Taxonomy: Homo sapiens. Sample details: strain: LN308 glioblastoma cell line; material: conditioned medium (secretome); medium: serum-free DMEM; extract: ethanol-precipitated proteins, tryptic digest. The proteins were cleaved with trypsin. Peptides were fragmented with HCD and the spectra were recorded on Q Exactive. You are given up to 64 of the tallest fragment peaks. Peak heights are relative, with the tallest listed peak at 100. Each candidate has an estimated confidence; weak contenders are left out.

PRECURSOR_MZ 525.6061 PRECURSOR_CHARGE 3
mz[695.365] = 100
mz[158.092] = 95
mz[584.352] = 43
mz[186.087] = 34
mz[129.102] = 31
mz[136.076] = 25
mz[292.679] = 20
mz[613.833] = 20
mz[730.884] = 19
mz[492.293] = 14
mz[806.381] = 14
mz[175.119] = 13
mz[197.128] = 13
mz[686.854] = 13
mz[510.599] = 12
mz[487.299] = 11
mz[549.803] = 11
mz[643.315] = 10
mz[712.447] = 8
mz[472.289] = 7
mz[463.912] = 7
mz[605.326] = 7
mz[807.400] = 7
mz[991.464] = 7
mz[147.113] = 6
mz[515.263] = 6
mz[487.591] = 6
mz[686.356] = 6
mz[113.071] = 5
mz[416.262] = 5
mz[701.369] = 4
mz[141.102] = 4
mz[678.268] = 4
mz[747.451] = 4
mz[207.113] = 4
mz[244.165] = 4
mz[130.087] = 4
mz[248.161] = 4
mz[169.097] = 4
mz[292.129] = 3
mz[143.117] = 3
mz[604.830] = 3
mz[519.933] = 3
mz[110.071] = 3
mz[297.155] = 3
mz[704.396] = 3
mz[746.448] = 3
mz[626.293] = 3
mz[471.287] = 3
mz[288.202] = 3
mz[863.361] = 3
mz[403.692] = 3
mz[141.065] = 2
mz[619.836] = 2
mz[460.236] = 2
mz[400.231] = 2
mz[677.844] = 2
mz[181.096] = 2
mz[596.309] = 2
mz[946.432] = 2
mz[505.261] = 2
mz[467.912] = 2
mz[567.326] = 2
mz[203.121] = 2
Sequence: (cam)-GAYQDRDKPAQIR
Probability correct: 0.85
Not ruled out: something unlisted (prob. 0.15)
Calculated monoisotopic mass: 1573.7961 Da; Error: +0.2 ppm; Matched intensity: 73%; Backbone bonds with an ion: 11 of 12; Taxon: Homo sapiens; Precursor neutral mass: 1573.796 Da; Residues the ladder does not order: R6-D7
Annotation: imm. Y 136.076; int PA-CO 141.102; a2 158.092; int PA 169.097; y1 175.119; b2 186.087; y2 288.202; int YQ 292.129; y5++ 292.679; int PAQ 297.155; int RDK 400.231; y3 416.262; y11+++ 463.912; y4 487.299; y12+++ 487.591; y8++ 492.293; precursor-NH3+++ 519.933; y9++ 549.803; y5-NH3 567.326; y5 584.352; y10-H2O++ 604.830; y10-NH3++ 605.326; y10++ 613.833; y11-H2O++ 686.356; y11-NH3++ 686.854; y11++ 695.365; y6 712.447; y12++ 730.884; b7 863.361; b8 991.464